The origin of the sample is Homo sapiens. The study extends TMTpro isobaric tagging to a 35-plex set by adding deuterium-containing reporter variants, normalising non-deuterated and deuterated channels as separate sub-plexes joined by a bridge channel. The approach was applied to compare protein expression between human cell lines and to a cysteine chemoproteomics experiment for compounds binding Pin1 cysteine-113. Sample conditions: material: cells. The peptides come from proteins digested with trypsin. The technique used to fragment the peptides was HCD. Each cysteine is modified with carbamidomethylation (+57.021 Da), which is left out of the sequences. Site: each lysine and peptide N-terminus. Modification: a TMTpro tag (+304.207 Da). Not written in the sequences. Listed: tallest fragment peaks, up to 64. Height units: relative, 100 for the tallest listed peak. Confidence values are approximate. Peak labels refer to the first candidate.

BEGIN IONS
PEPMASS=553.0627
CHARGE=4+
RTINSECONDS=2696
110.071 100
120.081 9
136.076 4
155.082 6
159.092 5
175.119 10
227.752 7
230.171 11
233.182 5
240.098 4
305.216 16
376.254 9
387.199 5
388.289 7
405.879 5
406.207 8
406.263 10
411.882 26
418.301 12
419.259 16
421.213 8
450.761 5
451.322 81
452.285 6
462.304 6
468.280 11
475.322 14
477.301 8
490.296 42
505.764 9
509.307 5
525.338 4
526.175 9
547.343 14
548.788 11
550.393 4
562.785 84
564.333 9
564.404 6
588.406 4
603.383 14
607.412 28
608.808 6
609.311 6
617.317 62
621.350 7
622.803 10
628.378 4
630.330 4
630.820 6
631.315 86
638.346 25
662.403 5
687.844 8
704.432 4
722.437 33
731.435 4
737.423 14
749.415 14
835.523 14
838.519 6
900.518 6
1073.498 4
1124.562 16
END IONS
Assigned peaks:
- y1, 451.322
- y2, 550.393
- y3, 607.412
- y4, 722.437
- y5, 835.523
- b1, 419.259
- b2, 490.296
- b3, 603.383
- b4, 731.435
- b7, 1124.562
- b8++, 631.315
- y4-H2O, 704.432
- b8-NH3++, 622.803
- a2, 462.304
- imm. H, 110.071
- whole tag, 305.216
Rank 1: NALQQENHIIDGVK plus a sodium ion in place of a proton (+21.982 Da), site not determined
How sure: 0.90
Protein match: SRA stem-loop-interacting RNA-binding protein, mitochondrial (SLIRP, Q9GZT3)
Protein positions: 75-88
Protein's organism: Homo sapiens
Measured neutral mass: 2208.222 Da